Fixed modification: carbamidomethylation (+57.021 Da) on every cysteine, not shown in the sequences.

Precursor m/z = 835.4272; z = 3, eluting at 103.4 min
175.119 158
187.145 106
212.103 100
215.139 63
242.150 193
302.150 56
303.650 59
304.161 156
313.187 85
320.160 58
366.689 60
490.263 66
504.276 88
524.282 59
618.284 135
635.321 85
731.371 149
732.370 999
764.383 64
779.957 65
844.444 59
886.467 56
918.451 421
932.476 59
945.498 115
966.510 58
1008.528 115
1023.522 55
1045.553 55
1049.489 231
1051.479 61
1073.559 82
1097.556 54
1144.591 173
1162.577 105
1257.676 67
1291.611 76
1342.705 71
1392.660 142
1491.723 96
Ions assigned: y1 at 175.119, y2 at 304.161, y4 at 504.276, y5 at 635.321, y6 at 732.370, y6++ at 366.689, y7 at 918.451, y8 at 1049.489, y9 at 1162.577, y10 at 1291.611, y11 at 1392.660, y12 at 1491.723, b3 at 242.150, b5 at 490.263, b13 at 1342.705, y5-NH3 at 618.284, internal PN at 212.103, internal AFT-H2O at 302.150, internal PSK at 313.187, internal AFT at 320.160, internal PNPSK at 524.282
Sequence: AVAFTPNPSKVTELMWPMTVER (0.99)
PTMs: none
Formula: C113H178N28O32S2
Theoretical neutral mass: 2503.2603 Da
Explained intensity: 69%
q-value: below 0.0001
Protein: Phenylalanine--tRNA ligase beta subunit (pheT, A0AAX1K3I1)

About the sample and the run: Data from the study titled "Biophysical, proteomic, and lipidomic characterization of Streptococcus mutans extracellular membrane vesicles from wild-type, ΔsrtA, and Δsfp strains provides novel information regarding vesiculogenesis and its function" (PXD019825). Organism of origin: Streptococcus mutans serotype C. Protein digestion was performed with trypsin. Note that the instrument was Q Exactive HF.